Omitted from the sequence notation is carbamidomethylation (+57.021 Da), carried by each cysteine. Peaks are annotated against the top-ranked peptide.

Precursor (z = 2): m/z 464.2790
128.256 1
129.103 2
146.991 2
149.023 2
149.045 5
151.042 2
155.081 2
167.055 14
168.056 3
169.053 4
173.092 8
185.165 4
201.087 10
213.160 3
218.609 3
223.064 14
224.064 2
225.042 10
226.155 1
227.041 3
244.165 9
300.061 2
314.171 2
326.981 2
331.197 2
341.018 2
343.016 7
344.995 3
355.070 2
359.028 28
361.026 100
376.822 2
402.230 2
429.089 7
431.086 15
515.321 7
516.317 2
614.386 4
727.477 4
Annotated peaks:
129.103  y1-H2O
173.092  a2
201.087  b2
226.155  y2-H2O
244.165  y2
314.171  b3
331.197  y3
402.230  y4
515.321  y5
614.386  y6
727.477  y7
Proposed peptide: AELVIASPK
Confidence in the match: 99%
Competing matches: none close
Theoretical neutral mass: 926.5437 Da | Error: -0.3 ppm | Share of listed intensity explained: 17% | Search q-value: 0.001 | From protein: D-lactate dehydratase (KXV57_008370, A0A229XXB6) | Organism: Aspergillus fumigatus | Precursor neutral mass: 926.543 Da

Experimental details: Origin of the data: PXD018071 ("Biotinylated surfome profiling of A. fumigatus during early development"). Sampled organism(s): Aspergillus fumigatus CEA10. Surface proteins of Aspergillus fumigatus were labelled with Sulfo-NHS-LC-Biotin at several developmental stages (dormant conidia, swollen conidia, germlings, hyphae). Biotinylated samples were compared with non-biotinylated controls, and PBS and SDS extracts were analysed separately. Sample details: strain: CEA10; extract: SDS buffer extract. Digestion enzyme: trypsin. Mass spectrometer used: Q Exactive HF.